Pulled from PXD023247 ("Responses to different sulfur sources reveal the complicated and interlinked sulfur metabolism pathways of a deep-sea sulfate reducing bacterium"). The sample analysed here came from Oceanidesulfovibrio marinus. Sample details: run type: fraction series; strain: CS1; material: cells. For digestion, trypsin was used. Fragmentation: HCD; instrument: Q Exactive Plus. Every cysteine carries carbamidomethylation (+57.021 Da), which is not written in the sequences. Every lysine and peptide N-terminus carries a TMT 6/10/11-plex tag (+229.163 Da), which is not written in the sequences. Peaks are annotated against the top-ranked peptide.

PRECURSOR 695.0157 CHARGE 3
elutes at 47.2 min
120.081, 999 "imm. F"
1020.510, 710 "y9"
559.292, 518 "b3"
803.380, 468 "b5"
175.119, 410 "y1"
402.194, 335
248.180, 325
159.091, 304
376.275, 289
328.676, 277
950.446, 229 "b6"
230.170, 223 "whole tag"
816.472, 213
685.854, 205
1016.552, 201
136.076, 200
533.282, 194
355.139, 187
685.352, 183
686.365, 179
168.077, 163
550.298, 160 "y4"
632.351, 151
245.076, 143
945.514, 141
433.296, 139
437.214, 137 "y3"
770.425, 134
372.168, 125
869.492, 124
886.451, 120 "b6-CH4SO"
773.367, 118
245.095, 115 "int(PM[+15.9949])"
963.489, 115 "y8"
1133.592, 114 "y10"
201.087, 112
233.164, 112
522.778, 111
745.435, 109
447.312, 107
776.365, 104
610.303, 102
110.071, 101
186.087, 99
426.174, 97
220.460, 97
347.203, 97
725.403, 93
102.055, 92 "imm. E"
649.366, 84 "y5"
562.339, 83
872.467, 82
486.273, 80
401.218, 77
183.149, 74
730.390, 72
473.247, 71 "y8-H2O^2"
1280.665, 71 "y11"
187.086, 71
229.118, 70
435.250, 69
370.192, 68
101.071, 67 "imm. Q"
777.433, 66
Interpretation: AEEPM[+15.9949]FIGGEQVLFDR
P(correct): 99%
Modified residues: oxidation on M5 | Elemental formula: C90[13C]4H144N21[15N]O29S | Calculated mass: 2082.0295 Da | Intensity explained: 42% | Bond coverage: 9 of 15 | Protein: NAD(P)-dependent oxidoreductase (DQK91_14375, A0A6P1ZEQ8) | Order not fixed by the main ion series: A1-E3, P4-M5, G9-Q11, F14-D15